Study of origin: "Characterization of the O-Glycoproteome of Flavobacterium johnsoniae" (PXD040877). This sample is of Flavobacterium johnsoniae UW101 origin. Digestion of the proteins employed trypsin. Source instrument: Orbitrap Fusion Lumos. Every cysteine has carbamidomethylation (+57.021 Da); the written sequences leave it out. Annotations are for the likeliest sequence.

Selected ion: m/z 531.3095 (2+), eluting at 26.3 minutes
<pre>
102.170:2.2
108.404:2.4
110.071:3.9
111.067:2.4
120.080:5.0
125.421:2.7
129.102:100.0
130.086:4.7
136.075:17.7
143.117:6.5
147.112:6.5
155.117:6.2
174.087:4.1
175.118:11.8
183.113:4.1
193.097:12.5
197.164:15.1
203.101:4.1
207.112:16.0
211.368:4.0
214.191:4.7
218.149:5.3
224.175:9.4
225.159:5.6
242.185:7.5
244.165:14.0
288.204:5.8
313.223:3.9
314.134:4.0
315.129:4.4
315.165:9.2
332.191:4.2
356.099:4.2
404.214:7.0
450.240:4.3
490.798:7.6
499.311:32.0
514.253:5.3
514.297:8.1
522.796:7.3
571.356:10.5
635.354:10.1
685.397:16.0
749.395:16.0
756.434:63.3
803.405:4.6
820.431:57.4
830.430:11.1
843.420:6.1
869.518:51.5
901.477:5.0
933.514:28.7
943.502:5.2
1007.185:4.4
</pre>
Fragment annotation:
175.118 → y1
288.204 → y2
635.354 → y5
749.395 → y6
820.431 → y7
933.514 → y8
242.185 → b2
313.223 → b3
514.297 → b5
571.356 → y5-CH4SO
685.397 → y6-CH4SO
756.434 → y7-CH4SO
803.405 → y7-NH3
869.518 → y8-CH4SO
224.175 → b2-H2O
225.159 → b2-NH3
214.191 → a2
499.311 → precursor-CH4SO 2+
522.796 → precursor-NH3 2+
315.165 → int(NSL)
Likeliest peptide: KLANSLM(ox)LR
Probability correct: 99%
PTMs: oxidation on M7
Calculated mass: 1060.6063 Da
Precursor mass error: -1.7 ppm
Backbone bonds with an ion: 7 of 8
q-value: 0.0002
Taxon: Flavobacterium johnsoniae
Order not fixed by the main ion series: L6-M7